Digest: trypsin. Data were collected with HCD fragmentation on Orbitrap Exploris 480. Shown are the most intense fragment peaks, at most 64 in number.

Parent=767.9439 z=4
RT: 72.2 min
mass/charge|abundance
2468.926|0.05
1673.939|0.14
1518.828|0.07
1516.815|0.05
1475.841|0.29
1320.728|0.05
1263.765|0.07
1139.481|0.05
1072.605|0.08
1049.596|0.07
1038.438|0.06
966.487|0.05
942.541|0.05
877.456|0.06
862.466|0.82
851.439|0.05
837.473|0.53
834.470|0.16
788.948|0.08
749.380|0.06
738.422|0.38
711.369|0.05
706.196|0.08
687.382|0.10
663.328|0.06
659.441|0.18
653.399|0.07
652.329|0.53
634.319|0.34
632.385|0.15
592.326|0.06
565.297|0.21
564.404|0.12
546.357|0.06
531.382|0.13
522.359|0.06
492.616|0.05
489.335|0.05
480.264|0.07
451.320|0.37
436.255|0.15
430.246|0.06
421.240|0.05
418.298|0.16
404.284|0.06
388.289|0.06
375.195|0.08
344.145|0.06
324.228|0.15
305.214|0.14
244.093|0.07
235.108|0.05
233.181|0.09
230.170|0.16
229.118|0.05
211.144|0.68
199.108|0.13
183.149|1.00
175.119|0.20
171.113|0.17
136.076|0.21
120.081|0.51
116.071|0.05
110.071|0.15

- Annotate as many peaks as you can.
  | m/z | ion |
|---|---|
| 175.12 | y1 +R |
| 1263.77 | y8 |
| 632.39 | y8^2 |
| 1475.84 | y10 +PD |
| 738.42 | y10^2 |
| 492.62 | y10^3 |
| 788.95 | y11^2 +T |
| 1673.94 | y12 +P |
| 837.47 | y12^2 |
| 942.54 | y14^2 +PL |
| 436.26 | b1 +[+304.2071]-M |
| 565.30 | b2 +E |
| 652.33 | b3 +S |
| 749.38 | b4 +P |
| 862.47 | b5 +I |
| 1072.61 | b7 +PI |
| 634.32 | b3-H2O |
| 834.47 | a5 |
| 324.23 | internal IPI |
| 305.21 | cleaved tag |

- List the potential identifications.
  [+304.2071]-MESPIPILPLPTPDAETEK[+304.2071]LIR
Estimated probability: 0.99

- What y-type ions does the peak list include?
  y1, y8, y10, y11, y12 and y14.